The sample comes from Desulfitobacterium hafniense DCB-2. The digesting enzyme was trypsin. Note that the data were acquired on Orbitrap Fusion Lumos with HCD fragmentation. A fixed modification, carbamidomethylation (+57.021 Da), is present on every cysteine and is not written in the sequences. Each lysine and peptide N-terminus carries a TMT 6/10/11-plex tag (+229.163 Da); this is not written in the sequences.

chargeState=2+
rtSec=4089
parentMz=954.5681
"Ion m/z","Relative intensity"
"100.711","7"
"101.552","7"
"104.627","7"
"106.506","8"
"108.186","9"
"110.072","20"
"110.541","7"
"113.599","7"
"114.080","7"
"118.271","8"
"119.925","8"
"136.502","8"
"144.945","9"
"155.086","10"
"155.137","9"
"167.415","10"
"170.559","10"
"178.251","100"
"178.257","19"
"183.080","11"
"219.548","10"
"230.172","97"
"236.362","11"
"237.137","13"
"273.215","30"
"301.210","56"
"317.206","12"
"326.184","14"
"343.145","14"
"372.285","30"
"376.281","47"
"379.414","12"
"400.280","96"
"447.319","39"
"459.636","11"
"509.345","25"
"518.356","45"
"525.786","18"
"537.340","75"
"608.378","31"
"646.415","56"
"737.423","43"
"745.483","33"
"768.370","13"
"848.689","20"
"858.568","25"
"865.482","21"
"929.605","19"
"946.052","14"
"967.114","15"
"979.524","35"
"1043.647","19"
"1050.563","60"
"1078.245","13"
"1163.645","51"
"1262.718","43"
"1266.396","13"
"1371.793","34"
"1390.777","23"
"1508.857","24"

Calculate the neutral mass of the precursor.
1907.122 Da. Working: subtract the proton mass 1.00728 from the m/z, then multiply by 2.

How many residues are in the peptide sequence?
Length: 14 residues.

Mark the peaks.
110.072	immonium H
230.172	whole tag
237.137	internal-VH
273.215	a1
301.210	b1
372.285	a2
376.281	y1
400.280	b2
447.319	y2
509.345	a3
518.356	y3
525.786	b8(2+)
537.340	b3
608.378	b4
646.415	y4
737.423	b5
745.483	y5
858.568	y6
865.482	b6
929.605	y7
946.052	precursor-NH3(2+)
979.524	b7
1043.647	y8
1050.563	b8
1163.645	b9
1262.718	b10
1371.793	y11
1390.777	b11
1508.857	y12

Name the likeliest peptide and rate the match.
AVHAEQNALVQAAK (almost certain, 99%)

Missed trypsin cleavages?
Missed cleavages: none.